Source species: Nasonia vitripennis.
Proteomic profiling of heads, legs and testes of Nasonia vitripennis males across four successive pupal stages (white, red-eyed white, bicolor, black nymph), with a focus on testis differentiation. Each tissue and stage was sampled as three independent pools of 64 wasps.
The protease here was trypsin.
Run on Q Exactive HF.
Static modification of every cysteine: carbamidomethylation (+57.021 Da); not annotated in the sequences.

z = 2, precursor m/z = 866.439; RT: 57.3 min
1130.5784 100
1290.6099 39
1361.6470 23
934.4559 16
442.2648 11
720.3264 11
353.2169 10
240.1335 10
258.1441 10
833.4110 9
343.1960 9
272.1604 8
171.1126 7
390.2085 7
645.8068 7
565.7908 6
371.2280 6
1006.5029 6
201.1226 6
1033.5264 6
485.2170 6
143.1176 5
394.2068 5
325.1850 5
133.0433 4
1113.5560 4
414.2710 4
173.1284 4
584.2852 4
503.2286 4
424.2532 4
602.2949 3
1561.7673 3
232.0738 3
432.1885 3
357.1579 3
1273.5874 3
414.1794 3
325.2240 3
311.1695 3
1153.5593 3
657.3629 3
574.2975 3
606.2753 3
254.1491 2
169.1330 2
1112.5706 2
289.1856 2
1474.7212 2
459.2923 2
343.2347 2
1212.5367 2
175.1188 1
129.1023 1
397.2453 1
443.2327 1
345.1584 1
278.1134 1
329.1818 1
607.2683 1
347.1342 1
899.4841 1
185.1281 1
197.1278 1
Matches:
* AVSLACPVTLNTDQSR: very strong
Molecular formula: C71H122N22O26S; Calculated monoisotopic mass: 1730.8621 Da; Matched intensity: 85%; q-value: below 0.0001; Protein: Uncharacterized protein (100115743, A0A7M7LIW5); Location: 78-93; Species: Nasonia vitripennis; Precursor neutral mass: 1730.863 Da; Residues the ladder does not order: A1-V2, N11-D13, Q14-S15
Annotated peaks: 175.1188 y1+ +R | 390.2085 y3+ +QS | 720.3264 y6+ +NTD | 833.4110 y7+ +L | 934.4559 y8+ +T | 1033.5264 y9+ +V | 1130.5784 y10+ +P | 565.7908 y10++ | 1290.6099 y11+ +C | 645.8068 y11++ | 1361.6470 y12+ +A | 1474.7212 y13+ +L | 1561.7673 y14+ +S | 171.1126 b2+ +AV | 258.1441 b3+ +S | 371.2280 b4+ +L | 442.2648 b5+ +A | 602.2949 b6+ +C | 1112.5706 y10-H2O+ | 1113.5560 y10-NH3+ | 1273.5874 y11-NH3+ | 240.1335 b3-H2O+ | 353.2169 b4-H2O+ | 424.2532 b5-H2O+ | 584.2852 b6-H2O+ | 143.1176 a2+ | 343.2347 a4+ | 414.2710 a5+ | 574.2975 a6+ | 169.1330 internal PV-CO | 173.1284 internal SL-CO | 185.1281 internal LA | 197.1278 internal PV | 201.1226 internal SL | 232.0738 internal AC | 254.1491 internal SLA-H2O | 272.1604 internal SLA | 311.1695 internal TLN-H2O | 329.1818 internal TLN | 345.1584 internal LAC | 357.1579 internal CPV | 432.1885 internal SLAC | 133.0433 imm. C(cam)